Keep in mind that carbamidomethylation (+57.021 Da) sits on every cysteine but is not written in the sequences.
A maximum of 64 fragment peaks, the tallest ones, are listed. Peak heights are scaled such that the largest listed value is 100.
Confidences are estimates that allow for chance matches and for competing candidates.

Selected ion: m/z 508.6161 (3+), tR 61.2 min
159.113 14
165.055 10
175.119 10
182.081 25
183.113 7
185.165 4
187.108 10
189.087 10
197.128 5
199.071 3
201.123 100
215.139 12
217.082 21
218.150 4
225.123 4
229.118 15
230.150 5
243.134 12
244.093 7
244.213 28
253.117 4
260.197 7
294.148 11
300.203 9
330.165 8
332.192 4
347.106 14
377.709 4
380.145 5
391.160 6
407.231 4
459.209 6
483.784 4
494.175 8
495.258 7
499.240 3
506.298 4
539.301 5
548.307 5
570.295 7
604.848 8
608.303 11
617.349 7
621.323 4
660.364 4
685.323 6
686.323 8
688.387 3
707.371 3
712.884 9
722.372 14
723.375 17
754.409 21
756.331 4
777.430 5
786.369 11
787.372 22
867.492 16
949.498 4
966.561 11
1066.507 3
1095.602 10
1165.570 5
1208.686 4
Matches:
- VSELEVIHEEVIK, 99%
Formula: C68H114N16O23
Error: +1.4 ppm
Matched intensity: 25%
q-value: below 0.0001
Identified fragments:
159.113 14 a2
165.055 10 unassigned
175.119 10 unassigned
182.081 25 unassigned
183.113 7 unassigned
185.165 4 unassigned
187.108 10 b2
189.087 10 unassigned
197.128 5 unassigned
199.071 3 unassigned
201.123 100 unassigned
215.139 12 unassigned
217.082 21 unassigned
218.150 4 unassigned
225.123 4 unassigned
229.118 15 unassigned
230.150 5 unassigned
243.134 12 unassigned
244.093 7 unassigned
244.213 28 unassigned
253.117 4 unassigned
260.197 7 y2
294.148 11 unassigned
300.203 9 unassigned
330.165 8 internal SEL
332.192 4 unassigned
347.106 14 unassigned
377.709 4 y6++
380.145 5 unassigned
391.160 6 unassigned
407.231 4 unassigned
459.209 6 internal SELE
483.784 4 y8++
494.175 8 unassigned
495.258 7 unassigned
499.240 3 unassigned
506.298 4 unassigned
539.301 5 y9-H2O++
548.307 5 y9++
570.295 7 unassigned
604.848 8 y10++
608.303 11 unassigned
617.349 7 y5
621.323 4 unassigned
660.364 4 y11-H2O++
685.323 6 unassigned
686.323 8 unassigned
688.387 3 unassigned
707.371 3 unassigned
712.884 9 y12++
722.372 14 unassigned
723.375 17 unassigned
754.409 21 y6
756.331 4 unassigned
777.430 5 unassigned
786.369 11 unassigned
787.372 22 unassigned
867.492 16 y7
949.498 4 unassigned
966.561 11 y8
1066.507 3 unassigned
1095.602 10 y9
1165.570 5 b10
1208.686 4 y10

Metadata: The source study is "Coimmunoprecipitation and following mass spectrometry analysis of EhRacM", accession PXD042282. Biological source: Entamoeba histolytica HM-1:IMSS. The sample: strain: HM-1:IMSS; material: trophozoites; genotype: empty vector (pEhEx-HA mock); treatment: DSP crosslinking; medium: BIS medium; extract: anti-HA co-immunoprecipitation eluate. Proteolysis: trypsin. What were the spectra measured on? Orbitrap Fusion Lumos.